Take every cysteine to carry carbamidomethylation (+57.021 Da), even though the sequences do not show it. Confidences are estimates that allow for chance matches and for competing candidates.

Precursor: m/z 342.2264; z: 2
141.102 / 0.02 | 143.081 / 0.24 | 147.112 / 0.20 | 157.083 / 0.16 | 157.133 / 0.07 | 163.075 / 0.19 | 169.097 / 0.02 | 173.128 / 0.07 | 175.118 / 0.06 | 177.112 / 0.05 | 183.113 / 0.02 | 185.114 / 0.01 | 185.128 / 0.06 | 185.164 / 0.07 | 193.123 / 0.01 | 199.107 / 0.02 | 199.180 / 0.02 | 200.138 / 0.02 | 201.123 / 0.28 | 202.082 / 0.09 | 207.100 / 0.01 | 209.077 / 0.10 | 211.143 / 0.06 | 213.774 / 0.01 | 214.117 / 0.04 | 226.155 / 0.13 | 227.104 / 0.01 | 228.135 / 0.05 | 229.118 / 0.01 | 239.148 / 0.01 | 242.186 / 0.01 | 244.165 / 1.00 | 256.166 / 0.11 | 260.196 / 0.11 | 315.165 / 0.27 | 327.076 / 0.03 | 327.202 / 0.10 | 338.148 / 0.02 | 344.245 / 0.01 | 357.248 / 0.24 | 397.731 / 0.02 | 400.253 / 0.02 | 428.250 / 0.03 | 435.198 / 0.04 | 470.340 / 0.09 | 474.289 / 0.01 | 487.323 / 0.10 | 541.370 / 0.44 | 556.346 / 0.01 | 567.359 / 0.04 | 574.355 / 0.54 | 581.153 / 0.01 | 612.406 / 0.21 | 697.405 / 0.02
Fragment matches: y2+ 244.165, y5+ 541.370, b2+ 143.081, y3+ 357.248, y6+ 612.406, y1+ 147.112, y2-H2O+ 226.155, int(AAL) 256.166, b4+ 327.202, int(AL-CO) 157.133, int(AL) 185.128, int(LP) 211.143, b3+ 214.117
Ranked matches:
1. AAALLPK [0.99]
Modifications: none
Molecular formula: C32H58N8O8
Calculated monoisotopic mass: 682.4378 Da
Share of listed intensity explained: 52%
Backbone bonds with an ion: 6 of 6
From protein: Bifunctional heparan sulfate N-deacetylase/N-sulfotransferase 1 (NDST1, P52848)
Location: 690-696
Taxon: Homo sapiens
Observed mass: 682.438 Da

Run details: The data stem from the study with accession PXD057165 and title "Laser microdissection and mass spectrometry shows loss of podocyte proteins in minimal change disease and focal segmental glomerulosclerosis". Derived from Homo sapiens. Experimental condition: material: kidney glomeruli (laser-microdissected, FFPE biopsy); clinical group: membranous nephropathy. Protease used: trypsin. MS/MS acquired on Q Exactive.